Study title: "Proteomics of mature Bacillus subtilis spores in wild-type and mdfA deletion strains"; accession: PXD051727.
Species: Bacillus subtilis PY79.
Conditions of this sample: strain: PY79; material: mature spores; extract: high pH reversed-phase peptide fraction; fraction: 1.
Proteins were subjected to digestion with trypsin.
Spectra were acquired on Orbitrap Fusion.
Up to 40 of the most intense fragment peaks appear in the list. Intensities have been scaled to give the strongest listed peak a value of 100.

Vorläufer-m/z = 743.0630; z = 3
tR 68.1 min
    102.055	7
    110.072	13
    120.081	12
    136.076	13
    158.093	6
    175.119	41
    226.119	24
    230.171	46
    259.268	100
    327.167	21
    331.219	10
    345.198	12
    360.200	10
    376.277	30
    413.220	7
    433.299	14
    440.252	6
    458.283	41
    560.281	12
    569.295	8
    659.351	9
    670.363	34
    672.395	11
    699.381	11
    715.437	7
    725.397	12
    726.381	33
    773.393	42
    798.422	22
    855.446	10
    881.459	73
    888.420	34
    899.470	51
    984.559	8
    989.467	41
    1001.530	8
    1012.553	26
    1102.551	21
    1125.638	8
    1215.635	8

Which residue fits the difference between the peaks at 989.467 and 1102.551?
Difference 113.084, in line with leucine or isoleucine (L/I) (residue mass 113.084).

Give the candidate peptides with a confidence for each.
[TMT6plex]-DLPDGATIILTN[Deamidated]NVAEQGR
Match confidence: confident

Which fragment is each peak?
imm(E) at 102.055, y1-NH3 at 158.093, y1 at 175.119, cleaved tag at 230.171, b1 at 345.198, y3 at 360.200, b2 at 458.283, y5 at 560.281, y6 at 659.351, b4 at 670.363, y7 at 773.393, b6 at 798.422, b7-H2O at 881.459, y8 at 888.420, b7 at 899.470, a8 at 984.559, y9 at 989.467, b8 at 1012.553, y10 at 1102.551, b9 at 1125.638, y11 at 1215.635

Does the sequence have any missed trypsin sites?
The peptide contains none.